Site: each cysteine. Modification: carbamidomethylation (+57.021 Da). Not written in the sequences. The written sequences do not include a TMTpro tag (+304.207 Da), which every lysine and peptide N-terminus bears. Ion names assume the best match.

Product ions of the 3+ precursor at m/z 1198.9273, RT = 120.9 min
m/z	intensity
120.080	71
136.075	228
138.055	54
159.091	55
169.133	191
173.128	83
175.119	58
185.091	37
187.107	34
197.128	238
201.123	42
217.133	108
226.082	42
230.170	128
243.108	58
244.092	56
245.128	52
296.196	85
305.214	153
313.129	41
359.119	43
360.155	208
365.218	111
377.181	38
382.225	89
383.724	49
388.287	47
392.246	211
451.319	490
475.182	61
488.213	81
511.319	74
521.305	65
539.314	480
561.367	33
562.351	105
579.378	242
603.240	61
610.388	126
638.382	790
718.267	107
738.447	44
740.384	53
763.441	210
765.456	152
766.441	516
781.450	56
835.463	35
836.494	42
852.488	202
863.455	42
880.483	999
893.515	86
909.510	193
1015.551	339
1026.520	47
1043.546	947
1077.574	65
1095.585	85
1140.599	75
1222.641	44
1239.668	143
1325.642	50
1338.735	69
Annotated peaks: 451.319 y1 +K, 579.378 y2 +Q, 781.450 y3 +W[Oxidation], 852.488 y4 +A, 909.510 y5 +G, 1095.585 y6 +W, 1325.642 y8 +DD, 392.246 b1 +S, 539.314 b2 +F, 638.382 b3 +V, 766.441 b4 +Q, 880.483 b5 +N, 1043.546 b6 +Y, 1140.599 b7 +P, 1239.668 b8 +V, 1338.735 b9 +V, 561.367 y2-18, 562.351 y2-17, 763.441 y3-18, 835.463 y4-17, 521.305 b2-18, 863.455 b5-17, 1026.520 b6-17, 1222.641 b8-17, 511.319 a2, 610.388 a3, 738.447 a4, 1015.551 a6, 169.133 int(PV-28), 173.128 int(SI-28), 187.107 int(VS), 197.128 int(PV), 201.123 int(SI), 217.133 int(PF-28), 243.108 int(QN), 244.092 int(DQ), 245.128 int(PF), 296.196 int(PVV), 359.119 int(DQD), 360.155 int(DPF), 475.182 int(DPFD), 488.213 int(PFDQ), 603.240 int(PFDQD), 718.267 int(PFDQDD), 120.080 imm(F), 136.075 imm(Y), 159.091 imm(W), 305.214 cleaved tag
Peptide call: SFVQNYPVVSIEDPFDQDDWGAW[Oxidation]QK
Conf.: favoured, 65%
Not ruled out: SFVQNYPVVSIEDPFDQDDW[Oxidation]GAWQK (outside chance, 10%)
Localization is not certain.
Observed mass: 3593.760 Da

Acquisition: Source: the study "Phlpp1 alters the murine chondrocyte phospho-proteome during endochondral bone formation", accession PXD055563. The sample is from Mus musculus. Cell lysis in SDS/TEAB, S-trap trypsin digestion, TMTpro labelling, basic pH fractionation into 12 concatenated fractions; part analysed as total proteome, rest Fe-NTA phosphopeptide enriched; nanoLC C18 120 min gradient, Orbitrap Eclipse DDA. Sample details: material: chondrocytes; extract: total protein (unenriched); fraction: 04. Protein cleavage by trypsin.